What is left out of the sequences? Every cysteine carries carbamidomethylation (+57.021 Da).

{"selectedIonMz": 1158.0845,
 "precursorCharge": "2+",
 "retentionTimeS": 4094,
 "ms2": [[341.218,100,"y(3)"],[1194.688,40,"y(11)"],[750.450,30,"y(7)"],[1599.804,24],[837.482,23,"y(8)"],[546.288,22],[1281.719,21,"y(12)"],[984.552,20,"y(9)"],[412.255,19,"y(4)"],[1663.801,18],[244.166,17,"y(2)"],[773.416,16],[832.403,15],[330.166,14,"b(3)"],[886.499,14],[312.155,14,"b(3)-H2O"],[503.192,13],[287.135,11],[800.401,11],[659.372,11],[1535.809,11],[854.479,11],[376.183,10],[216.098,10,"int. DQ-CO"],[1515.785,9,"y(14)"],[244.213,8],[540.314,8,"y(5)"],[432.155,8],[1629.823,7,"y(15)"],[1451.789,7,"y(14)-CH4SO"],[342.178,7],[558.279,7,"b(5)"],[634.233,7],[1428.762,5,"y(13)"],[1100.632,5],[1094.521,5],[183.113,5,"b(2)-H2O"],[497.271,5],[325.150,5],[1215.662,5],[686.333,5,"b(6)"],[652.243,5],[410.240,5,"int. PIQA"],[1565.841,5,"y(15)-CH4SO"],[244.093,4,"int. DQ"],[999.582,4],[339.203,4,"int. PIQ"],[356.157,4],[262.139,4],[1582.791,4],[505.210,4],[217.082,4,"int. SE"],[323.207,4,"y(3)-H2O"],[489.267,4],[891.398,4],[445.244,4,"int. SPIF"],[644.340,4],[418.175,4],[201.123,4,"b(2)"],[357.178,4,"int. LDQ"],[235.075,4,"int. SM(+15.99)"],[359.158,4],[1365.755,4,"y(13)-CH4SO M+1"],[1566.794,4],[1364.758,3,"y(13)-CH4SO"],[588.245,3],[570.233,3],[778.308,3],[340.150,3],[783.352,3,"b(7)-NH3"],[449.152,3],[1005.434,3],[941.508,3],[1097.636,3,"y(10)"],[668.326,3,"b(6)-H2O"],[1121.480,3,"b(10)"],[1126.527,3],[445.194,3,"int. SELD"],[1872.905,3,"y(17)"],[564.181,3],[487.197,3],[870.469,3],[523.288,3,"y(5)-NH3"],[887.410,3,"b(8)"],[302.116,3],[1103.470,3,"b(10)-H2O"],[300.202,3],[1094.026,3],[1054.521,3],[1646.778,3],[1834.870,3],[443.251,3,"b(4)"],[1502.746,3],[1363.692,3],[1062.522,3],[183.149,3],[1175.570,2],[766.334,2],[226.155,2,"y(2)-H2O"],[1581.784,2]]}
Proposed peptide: LSELDQNSM(+15.99)SPIFSPIQAPPK
Probability: 0.99
PTMs: oxidation on M9; Elemental formula: C102H163N25O34S; Theoretical neutral mass: 2314.1515 Da; Intensity explained: 55%; Bond coverage: 17 of 20; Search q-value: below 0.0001; Source protein: V-type proton ATPase subunit a (EHI_074020, C4M2Z1); Position in protein: 316-336; Protein's organism: Entamoeba histolytica; Order not shown by the fragments: L1-S2, P15-I16, P20-K21

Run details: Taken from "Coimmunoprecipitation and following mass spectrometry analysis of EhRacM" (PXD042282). The sample originates from Entamoeba histolytica HM-1:IMSS. Experimental condition: strain: HM-1:IMSS; material: trophozoites; genotype: empty vector (pEhEx-HA mock); treatment: DSP crosslinking; medium: BIS medium; extract: anti-HA co-immunoprecipitation eluate. Peptides were generated by digestion with trypsin. MS/MS acquired on Orbitrap Fusion Lumos.